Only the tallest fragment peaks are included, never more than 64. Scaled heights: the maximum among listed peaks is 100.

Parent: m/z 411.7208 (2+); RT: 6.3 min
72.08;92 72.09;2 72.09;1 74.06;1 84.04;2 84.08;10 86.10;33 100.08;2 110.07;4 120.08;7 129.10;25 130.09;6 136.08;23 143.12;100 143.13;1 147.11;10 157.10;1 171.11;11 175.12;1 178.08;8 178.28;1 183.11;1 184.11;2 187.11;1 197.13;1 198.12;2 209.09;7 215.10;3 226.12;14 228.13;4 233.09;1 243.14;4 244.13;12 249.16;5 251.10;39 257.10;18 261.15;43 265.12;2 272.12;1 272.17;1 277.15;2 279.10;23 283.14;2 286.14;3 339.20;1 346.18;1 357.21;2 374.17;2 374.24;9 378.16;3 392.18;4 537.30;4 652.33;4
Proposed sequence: AVDYINK (secure, 98%)
Mods: none | Theoretical neutral mass: 821.4283 Da | Explained intensity: 84% | Bond coverage: 5 of 6 | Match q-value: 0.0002 | Protein: Alpha-2-HS-glycoprotein (AHSG, P12763) | Species: Bos taurus | Specificity: one end was not made by the enzyme | Order taken from the database: A1-V2
Explained peaks: 147.11 y(1)+ +K; 261.15 y(2)+ +N; 374.24 y(3)+ +I; 537.30 y(4)+ +Y; 652.33 y(5)+ +D; 171.11 b(2)+ +AV; 286.14 b(3)+ +D; 129.10 y(1)-H2O+; 130.09 y(1)-NH3+; 243.14 y(2)-H2O+; 244.13 y(2)-NH3+; 357.21 y(3)-NH3+; 143.12 a(2)+; 187.11 int. VD-CO; 215.10 int. VD; 228.13 int. IN; 249.16 int. YI-CO; 251.10 int. DY-CO; 277.15 int. YI; 279.10 int. DY; 378.16 int. VDY; 392.18 int. DYI; 72.08 imm. V; 84.08 imm. K-NH3; 86.10 imm. L/I; 136.08 imm. Y

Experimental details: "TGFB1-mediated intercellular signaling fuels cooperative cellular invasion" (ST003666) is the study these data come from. This sample is of Homo sapiens origin. Recorded for this sample: material: conditioned medium; strain: leader subpopulation. Proteins were proteolysed with trypsin. Fragment spectra were generated by HCD and measured on Thermo Orbitrap Fusion Lumos Tribrid.